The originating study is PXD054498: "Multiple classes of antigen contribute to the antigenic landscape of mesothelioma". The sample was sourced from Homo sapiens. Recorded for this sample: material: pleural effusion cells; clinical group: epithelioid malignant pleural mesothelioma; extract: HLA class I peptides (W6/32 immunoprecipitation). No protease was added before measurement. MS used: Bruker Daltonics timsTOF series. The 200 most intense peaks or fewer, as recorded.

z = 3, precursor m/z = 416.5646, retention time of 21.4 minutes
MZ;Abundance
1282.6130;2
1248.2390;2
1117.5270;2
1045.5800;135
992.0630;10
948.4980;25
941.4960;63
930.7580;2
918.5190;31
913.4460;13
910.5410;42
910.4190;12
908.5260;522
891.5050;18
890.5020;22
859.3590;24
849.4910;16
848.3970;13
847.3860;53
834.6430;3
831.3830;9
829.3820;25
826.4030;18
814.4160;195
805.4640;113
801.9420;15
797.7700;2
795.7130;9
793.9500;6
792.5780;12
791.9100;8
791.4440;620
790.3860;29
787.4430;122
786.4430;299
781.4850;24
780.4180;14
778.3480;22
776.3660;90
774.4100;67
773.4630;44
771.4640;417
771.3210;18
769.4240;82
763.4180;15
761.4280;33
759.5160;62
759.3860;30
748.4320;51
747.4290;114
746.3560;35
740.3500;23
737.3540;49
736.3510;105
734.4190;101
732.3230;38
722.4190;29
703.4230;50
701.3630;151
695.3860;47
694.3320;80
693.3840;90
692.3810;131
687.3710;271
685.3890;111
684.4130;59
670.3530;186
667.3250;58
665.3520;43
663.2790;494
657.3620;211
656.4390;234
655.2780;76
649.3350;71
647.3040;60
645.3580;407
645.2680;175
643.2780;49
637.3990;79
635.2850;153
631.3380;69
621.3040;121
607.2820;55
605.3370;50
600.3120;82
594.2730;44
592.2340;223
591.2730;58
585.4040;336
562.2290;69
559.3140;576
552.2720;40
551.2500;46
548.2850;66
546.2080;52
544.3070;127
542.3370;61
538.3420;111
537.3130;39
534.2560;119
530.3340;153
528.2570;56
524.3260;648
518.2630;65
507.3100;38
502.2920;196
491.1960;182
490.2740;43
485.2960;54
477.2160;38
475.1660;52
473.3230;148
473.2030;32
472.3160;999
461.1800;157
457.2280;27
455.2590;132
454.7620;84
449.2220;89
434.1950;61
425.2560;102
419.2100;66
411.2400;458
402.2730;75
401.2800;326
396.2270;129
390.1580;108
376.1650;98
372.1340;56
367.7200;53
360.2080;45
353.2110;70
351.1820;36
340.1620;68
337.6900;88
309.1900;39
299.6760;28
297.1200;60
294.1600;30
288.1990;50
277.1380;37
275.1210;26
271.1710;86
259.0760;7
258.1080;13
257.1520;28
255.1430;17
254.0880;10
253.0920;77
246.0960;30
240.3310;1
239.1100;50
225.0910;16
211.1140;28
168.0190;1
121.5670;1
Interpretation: TTHHDALAILR
Est. probability: 99%
PTMs: none
Precursor mass error: -5.0 ppm
Explained intensity: 35%
Bond coverage: 8 of 10
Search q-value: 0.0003
Protein: Pro-interleukin-16 (IL16, Q14005)
Location: 1173-1183
Species: Homo sapiens
Order not shown by the fragments: L10-R11
Fragment ions:
| m/z | ion |
|---|---|
| 472.3160 | y4 |
| 908.5260 | y8 |
| 663.2790 | b6 |
| 771.4640 | y7 |
| 585.4040 | y5 |
| 401.2800 | y3 |
| 656.4390 | y6 |
| 592.2340 | b5 |
| 491.1960 | int THHD |
| 645.2680 | b6-18 |
| 461.1800 | int HHDA |
| 635.2850 | a6 |
| 473.3230 | y4 13C |
| 1045.5800 | y9 |
| 376.1650 | int THH |
| 776.3660 | b7 |
| 449.2220 | a4 |
| 271.1710 | y2-17 |
| 454.7620 | y8^2 |
| 340.1620 | b3 |
| 847.3860 | b8 |
| 239.1100 | b4^2 |
| 288.1990 | y2 |
| 477.2160 | b4 |
| 829.3820 | b8-18 |
| 890.5020 | y8-18 |
| 891.5050 | y8-18 13C |
| 848.3970 | b8 13C |